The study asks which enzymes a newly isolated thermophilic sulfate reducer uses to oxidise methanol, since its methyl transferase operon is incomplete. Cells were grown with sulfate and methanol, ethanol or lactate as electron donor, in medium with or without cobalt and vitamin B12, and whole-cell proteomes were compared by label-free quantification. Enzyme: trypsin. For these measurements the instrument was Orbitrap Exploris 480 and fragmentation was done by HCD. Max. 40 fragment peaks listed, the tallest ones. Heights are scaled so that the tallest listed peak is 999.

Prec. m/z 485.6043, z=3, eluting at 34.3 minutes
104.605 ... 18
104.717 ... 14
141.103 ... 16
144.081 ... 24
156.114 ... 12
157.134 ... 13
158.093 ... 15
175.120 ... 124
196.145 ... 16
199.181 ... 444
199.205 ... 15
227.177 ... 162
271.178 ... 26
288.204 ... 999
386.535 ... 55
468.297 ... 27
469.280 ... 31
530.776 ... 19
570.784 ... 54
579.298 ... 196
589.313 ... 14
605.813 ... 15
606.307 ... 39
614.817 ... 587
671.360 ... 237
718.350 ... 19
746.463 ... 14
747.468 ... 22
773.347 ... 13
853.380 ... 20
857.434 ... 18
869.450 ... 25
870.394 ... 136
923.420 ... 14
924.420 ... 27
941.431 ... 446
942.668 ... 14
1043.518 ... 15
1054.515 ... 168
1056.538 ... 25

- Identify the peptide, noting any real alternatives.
  IIAPWREWDIR - 99%

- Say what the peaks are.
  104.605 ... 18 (?)
104.717 ... 14 (?)
141.103 ... 16 (?)
144.081 ... 24 (?)
156.114 ... 12 (?)
157.134 ... 13 (?)
158.093 ... 15 (y1-NH3)
175.120 ... 124 (y1)
196.145 ... 16 (?)
199.181 ... 444 (a2)
199.205 ... 15 (?)
227.177 ... 162 (b2)
271.178 ... 26 (y2-NH3)
288.204 ... 999 (y2)
386.535 ... 55 (y8³⁺)
468.297 ... 27 (?)
469.280 ... 31 (?)
530.776 ... 19 (y7²⁺)
570.784 ... 54 (y8-NH3²⁺)
579.298 ... 196 (y8²⁺)
589.313 ... 14 (y4)
605.813 ... 15 (y9-H2O²⁺)
606.307 ... 39 (y9-NH3²⁺)
614.817 ... 587 (y9²⁺)
671.360 ... 237 (y10²⁺)
718.350 ... 19 (y5)
746.463 ... 14 (?)
747.468 ... 22 (?)
773.347 ... 13 (?)
853.380 ... 20 (?)
857.434 ... 18 (y6-NH3)
869.450 ... 25 (?)
870.394 ... 136 (PWREWD internal)
923.420 ... 14 (?)
924.420 ... 27 (?)
941.431 ... 446 (?)
942.668 ... 14 (?)
1043.518 ... 15 (y7-NH3)
1054.515 ... 168 (?)
1056.538 ... 25 (?)